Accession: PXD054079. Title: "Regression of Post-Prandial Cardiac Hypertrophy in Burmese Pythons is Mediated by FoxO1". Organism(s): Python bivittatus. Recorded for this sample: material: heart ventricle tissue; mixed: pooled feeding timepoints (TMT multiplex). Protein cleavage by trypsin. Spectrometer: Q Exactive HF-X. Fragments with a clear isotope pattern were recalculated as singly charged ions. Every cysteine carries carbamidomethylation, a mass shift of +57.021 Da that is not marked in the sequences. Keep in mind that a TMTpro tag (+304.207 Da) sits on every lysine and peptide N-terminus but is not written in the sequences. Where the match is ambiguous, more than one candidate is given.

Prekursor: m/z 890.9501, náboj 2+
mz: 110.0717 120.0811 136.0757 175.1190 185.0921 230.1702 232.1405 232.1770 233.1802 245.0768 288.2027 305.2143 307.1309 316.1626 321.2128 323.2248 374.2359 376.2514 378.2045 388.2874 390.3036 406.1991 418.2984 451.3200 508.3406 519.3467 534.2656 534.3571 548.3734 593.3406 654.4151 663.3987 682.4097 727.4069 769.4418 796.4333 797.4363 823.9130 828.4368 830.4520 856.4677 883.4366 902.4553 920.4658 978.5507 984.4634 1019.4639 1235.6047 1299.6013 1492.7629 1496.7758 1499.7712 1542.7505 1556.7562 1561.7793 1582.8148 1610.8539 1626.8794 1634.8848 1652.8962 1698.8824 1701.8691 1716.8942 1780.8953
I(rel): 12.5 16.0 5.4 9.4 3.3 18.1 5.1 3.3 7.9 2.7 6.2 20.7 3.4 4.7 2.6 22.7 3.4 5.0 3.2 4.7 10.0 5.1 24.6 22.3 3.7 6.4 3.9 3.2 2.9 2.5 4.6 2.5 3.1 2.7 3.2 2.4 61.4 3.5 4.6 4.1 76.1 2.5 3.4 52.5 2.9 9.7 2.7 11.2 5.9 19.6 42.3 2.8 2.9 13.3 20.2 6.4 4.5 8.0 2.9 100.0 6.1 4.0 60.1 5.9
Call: ITYDPM(ox)M(ox)LFTGR (very high, 99%)
Monoisotopic mass: 1779.8860 Da; Precursor error: -0.2 ppm; Bond coverage: 7 of 11; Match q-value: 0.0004; From protein: alcohol dehydrogenase (LOC103066232, A0A9F2R4K7)
Fragment matches: 797.4363 is b4; 920.4658 is y8-CH4SO; 418.2984 is b1; 305.2143 is tag ion; 120.0811 is imm(F); 390.3036 is a1; 984.4634 is y8; 175.1190 is y1; 519.3467 is b2; 1780.8953 is precursor; 1299.6013 is y11-CH4SO; 136.0757 is imm(Y); 232.1405 is y2; 316.1626 is y3-NH3; 654.4151 is a3; 769.4418 is a4; 682.4097 is b3; 593.3406 is y5